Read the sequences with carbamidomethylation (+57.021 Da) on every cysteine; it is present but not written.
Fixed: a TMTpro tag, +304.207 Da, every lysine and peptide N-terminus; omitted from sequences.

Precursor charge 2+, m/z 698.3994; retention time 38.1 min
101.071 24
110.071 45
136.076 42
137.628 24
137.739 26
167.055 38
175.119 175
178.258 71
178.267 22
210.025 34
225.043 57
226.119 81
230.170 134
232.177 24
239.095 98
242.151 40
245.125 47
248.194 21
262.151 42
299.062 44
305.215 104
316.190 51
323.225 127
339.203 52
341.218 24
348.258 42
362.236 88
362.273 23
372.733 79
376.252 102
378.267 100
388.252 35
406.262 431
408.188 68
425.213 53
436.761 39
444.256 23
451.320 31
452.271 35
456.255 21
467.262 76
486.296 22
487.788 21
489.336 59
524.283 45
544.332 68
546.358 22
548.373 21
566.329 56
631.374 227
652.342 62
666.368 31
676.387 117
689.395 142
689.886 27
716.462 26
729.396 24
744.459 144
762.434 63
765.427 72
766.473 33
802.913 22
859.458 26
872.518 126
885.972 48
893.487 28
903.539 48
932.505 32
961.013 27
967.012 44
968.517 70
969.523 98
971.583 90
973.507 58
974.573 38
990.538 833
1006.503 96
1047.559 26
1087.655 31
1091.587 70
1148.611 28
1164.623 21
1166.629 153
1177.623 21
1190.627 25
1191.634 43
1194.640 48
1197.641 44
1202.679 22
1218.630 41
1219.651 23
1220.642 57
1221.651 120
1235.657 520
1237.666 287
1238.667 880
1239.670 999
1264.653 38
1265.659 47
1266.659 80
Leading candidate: TPQIQVYSR - very high
Modified residues: only the fixed ones | Calculated mass: 1394.7843 Da | Precursor mass error: -0.0 ppm | Intensity explained: 34% | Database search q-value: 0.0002 | Source protein: Beta-2-microglobulin (B2m, P01887) | Protein positions: 24-32 | Stretches of unproven order: none
Peak annotations:
- 990.538: y8
- 406.262: b1
- 631.374: b3
- 175.119: y1
- 744.459: b4
- 689.395: parent-H2O^2
- 872.518: b5
- 305.215: tag ion
- 378.267: a1
- 971.583: b6
- 467.262: internal PQIQ
- 765.427: y6
- 408.188: y3-NH3
- 652.342: y5
- 973.507: y8-NH3
- 566.329: internal PQIQV
- 425.213: y3
- 339.203: internal PQI
- 245.125: y2-NH3
- 524.283: y4
- 262.151: y2
- 136.076: immonium Y
- 893.487: y7
- 689.886: parent-NH3^2
- 716.462: a4
- 101.071: immonium Q
- 341.218: internal IQV
- 729.396: internal PQIQVY

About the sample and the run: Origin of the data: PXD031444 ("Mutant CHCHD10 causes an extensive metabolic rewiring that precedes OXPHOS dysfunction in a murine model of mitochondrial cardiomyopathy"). Species: Mus musculus. Conditions of this sample: material: heart. For digestion, trypsin was used. Instrument: Orbitrap Fusion Lumos, HCD.